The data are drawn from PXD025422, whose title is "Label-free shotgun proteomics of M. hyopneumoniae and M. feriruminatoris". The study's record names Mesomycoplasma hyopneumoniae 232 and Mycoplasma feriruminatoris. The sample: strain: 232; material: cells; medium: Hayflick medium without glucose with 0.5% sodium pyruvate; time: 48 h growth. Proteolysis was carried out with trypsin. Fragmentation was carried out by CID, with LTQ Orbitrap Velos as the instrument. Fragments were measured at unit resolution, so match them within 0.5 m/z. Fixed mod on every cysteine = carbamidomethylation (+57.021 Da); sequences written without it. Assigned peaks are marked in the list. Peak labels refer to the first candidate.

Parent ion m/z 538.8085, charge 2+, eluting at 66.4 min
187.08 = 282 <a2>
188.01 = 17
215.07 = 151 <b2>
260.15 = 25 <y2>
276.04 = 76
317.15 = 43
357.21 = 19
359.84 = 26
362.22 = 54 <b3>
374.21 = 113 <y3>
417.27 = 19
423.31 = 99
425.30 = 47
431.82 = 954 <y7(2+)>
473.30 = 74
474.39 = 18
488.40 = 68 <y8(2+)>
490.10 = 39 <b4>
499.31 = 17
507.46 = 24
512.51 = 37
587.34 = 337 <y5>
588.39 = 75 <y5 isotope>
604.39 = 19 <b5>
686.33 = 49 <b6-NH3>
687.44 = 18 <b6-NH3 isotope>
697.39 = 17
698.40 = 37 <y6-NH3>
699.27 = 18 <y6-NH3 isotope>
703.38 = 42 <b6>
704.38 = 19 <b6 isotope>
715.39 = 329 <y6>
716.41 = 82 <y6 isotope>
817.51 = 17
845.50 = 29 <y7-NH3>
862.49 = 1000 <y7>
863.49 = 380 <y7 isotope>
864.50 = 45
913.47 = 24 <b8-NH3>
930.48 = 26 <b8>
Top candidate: TLFQNVNLK
Confidence in the match: 0.99
Modifications: none
Theoretical neutral mass: 1075.6026 Da
Mass error: -0.1 ppm
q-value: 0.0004
Protein's organism: Mesomycoplasma hyopneumoniae
Precursor neutral mass: 1075.602 Da
Residues whose order the peaks leave open: none